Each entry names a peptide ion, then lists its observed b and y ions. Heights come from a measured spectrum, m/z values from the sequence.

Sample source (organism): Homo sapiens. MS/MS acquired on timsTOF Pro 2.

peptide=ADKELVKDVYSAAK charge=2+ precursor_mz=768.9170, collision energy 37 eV
BEGIN PEAKS
• m=289.187;h=66 <y3>
• m=444.209;h=74 <b4>
• m=557.293;h=59 <b5>
• m=638.351;h=89 <y6>
• m=656.361;h=27 <b6>
• m=753.378;h=46 <y7>
• m=784.456;h=100 <b7>
• m=881.473;h=66 <y8>
• m=899.483;h=59 <b8>
• m=980.541;h=80 <y9>
• m=998.552;h=29 <b9>
• m=1093.625;h=34 <y10>
• m=1161.615;h=24 <b10>
• m=1222.668;h=40 <y11>
END PEAKS

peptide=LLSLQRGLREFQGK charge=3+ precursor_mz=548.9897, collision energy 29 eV
BEGIN PEAKS
• m=227.175;h=25 <b2>
• m=304.656;h=60 <y5²⁺>
• m=314.207;h=65 <b3>
• m=609.839;h=54 <y10²⁺>
• m=666.381;h=40 <y11²⁺>
• m=709.897;h=41 <y12²⁺>
• m=711.451;h=60 <b6>
• m=721.417;h=55 <b12²⁺>
• m=749.928;h=57 <b13²⁺>
• m=766.439;h=100 <y13²⁺>
• m=768.473;h=84 <b7>
• m=934.510;h=24 <y8>
END PEAKS

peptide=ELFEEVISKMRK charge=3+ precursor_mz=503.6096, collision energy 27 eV
BEGIN PEAKS
• m=303.214;h=23 <y2>
• m=381.736;h=11 <y6²⁺>
• m=431.271;h=41 <y7²⁺>
• m=495.792;h=33 <y8²⁺>
• m=560.313;h=54 <y9²⁺>
• m=562.349;h=41 <y4>
• m=633.847;h=100 <y10²⁺>
• m=649.381;h=29 <y5>
• m=690.389;h=26 <y11²⁺>
• m=762.465;h=20 <y6>
• m=861.534;h=24 <y7>
• m=990.576;h=12 <y8>
END PEAKS

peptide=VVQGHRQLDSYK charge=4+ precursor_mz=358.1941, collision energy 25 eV
BEGIN PEAKS
• m=397.208;h=51 <y3>
• m=512.235;h=100 <y4>
• m=552.283;h=92 <y9²⁺>
• m=616.313;h=59 <y10²⁺>
• m=625.319;h=46 <y5>
END PEAKS

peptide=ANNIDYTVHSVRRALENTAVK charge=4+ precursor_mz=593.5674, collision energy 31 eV
BEGIN PEAKS
• m=300.130;h=90 <b3>
• m=413.214;h=69 <b4>
• m=628.875;h=71 <y11²⁺>
• m=685.844;h=29 <b12²⁺>
• m=740.921;h=71 <y13²⁺>
• m=799.413;h=74 <b14²⁺>
• m=840.979;h=100 <y15²⁺>
• m=922.510;h=32 <y16²⁺>
• m=977.498;h=72 <b17²⁺>
• m=980.024;h=74 <y17²⁺>
• m=1036.566;h=29 <y18²⁺>
END PEAKS

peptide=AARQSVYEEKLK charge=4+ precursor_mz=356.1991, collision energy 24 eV
BEGIN PEAKS
• m=260.197;h=52 <y2>
• m=388.292;h=76 <y3>
• m=388.706;h=100 <b7²⁺>
• m=427.241;h=43 <b4>
• m=514.273;h=54 <b5>
• m=517.334;h=34 <y4>
• m=613.342;h=30 <b6>
• m=646.377;h=52 <y5>
• m=809.440;h=23 <y6>
END PEAKS

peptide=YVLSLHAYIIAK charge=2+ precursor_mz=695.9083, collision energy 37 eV
BEGIN PEAKS
• m=218.150;h=67 <y2>
• m=263.139;h=100 <b2>
• m=331.234;h=59 <y3>
• m=376.223;h=70 <b3>
• m=444.318;h=71 <y4>
• m=463.255;h=32 <b4>
• m=607.381;h=49 <y5>
• m=678.419;h=36 <y6>
• m=713.398;h=32 <b6>
• m=784.435;h=45 <b7>
• m=815.477;h=61 <y7>
• m=928.561;h=82 <y8>
• m=947.499;h=51 <b8>
• m=1015.594;h=48 <y9>
• m=1060.583;h=43 <b9>
• m=1128.678;h=7 <y10>
• m=1173.667;h=77 <b10>
• m=1227.746;h=50 <y11>
• m=1244.704;h=47 <b11>
END PEAKS

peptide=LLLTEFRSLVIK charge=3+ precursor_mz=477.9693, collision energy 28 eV
BEGIN PEAKS
• m=260.197;h=35 <y2>
• m=359.265;h=16 <y3>
• m=496.300;h=37 <y8²⁺>
• m=546.824;h=66 <y9²⁺>
• m=603.366;h=100 <y10²⁺>
• m=659.908;h=30 <y11²⁺>
• m=715.482;h=27 <y6>
• m=862.551;h=20 <y7>
• m=960.551;h=22 <b8>
• m=991.594;h=22 <y8>
• m=1092.641;h=31 <y9>
• m=1172.704;h=10 <b10>
• m=1205.725;h=18 <y10>
END PEAKS

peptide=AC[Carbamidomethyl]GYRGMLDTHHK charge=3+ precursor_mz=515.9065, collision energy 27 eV
BEGIN PEAKS
• m=284.172;h=58 <y2>
• m=319.156;h=42 <y5²⁺>
• m=375.698;h=45 <y6²⁺>
• m=398.665;h=30 <b7²⁺>
• m=421.231;h=21 <y3>
• m=522.278;h=43 <y4>
• m=547.780;h=26 <y9²⁺>
• m=563.244;h=32 <b10²⁺>
• m=608.261;h=20 <b5>
• m=629.311;h=24 <y10²⁺>
• m=637.305;h=73 <y5>
• m=657.822;h=100 <y11²⁺>
• m=665.282;h=19 <b6>
• m=737.838;h=82 <y12²⁺>
• m=750.389;h=20 <y6>
• m=796.323;h=20 <b7>
• m=881.430;h=20 <y7>
• m=909.407;h=19 <b8>
• m=1024.434;h=18 <b9>
• m=1125.482;h=18 <b10>
• m=1262.541;h=3 <b11>
END PEAKS

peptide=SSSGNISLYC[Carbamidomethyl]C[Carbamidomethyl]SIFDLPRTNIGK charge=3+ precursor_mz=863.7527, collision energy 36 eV
BEGIN PEAKS
• m=262.103;h=58 <b3>
• m=319.125;h=54 <b4>
• m=393.235;h=54 <y7²⁺>
• m=431.261;h=48 <y4>
• m=433.168;h=74 <b5>
• m=449.777;h=75 <y8²⁺>
• m=546.252;h=73 <b6>
• m=580.825;h=70 <y10²⁺>
• m=633.284;h=70 <b7>
• m=746.368;h=41 <b8>
• m=760.898;h=50 <y13²⁺>
• m=785.463;h=41 <y7>
• m=840.913;h=86 <y14²⁺>
• m=898.547;h=63 <y8>
• m=909.431;h=28 <b9>
• m=922.445;h=67 <y15²⁺>
• m=978.987;h=56 <y16²⁺>
• m=1013.574;h=14 <y9>
• m=1022.503;h=100 <y17²⁺>
• m=1069.462;h=34 <b10>
• m=1079.045;h=50 <y18²⁺>
• m=1136.067;h=45 <y19²⁺>
• m=1160.642;h=33 <y10>
• m=1164.577;h=27 <y20²⁺>
• m=1208.093;h=44 <y21²⁺>
• m=1273.726;h=49 <y11>
END PEAKS